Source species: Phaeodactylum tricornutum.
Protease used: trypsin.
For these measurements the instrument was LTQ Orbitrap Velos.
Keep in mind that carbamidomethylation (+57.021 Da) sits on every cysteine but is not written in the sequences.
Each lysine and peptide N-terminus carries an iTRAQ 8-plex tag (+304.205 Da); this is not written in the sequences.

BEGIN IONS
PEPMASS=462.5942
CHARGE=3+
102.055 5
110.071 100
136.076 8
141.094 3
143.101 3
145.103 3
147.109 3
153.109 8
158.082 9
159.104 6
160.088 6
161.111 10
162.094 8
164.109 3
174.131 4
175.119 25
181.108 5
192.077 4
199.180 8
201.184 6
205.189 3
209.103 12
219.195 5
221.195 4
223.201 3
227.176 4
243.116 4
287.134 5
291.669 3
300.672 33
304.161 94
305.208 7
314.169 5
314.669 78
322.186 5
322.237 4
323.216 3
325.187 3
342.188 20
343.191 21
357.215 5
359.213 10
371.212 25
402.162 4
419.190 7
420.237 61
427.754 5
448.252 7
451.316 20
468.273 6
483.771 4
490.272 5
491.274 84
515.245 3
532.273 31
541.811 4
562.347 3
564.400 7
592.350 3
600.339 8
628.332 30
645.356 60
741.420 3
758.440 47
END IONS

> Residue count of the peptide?
Number of residues: 9.

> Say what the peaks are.
175.119	y1 +R
304.161	y2 +E
419.190	y3 +D
532.273	y4 +L
645.356	y5 +I
758.440	y6 +L
448.252	y7 2+ +H
483.771	y8 2+ +A
420.237	b1 +D
491.274	b2 +A
628.332	b3 +H
314.669	b3 2+
741.420	b4 +L
371.212	b4 2+
427.754	b5 2+ +I
541.811	b7 2+ +LD
287.134	y2-NH3
402.162	y3-NH3
515.245	y4-NH3
600.339	a3
181.108	internal AH-CO
199.180	internal LI-CO
209.103	internal AH
227.176	internal LI
322.186	internal AHL
102.055	E immonium
110.071	H immonium

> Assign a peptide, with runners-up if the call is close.
DAHLILDER
Confidence: 0.99

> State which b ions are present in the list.
b1, b2, b3, b4, b5 and b7.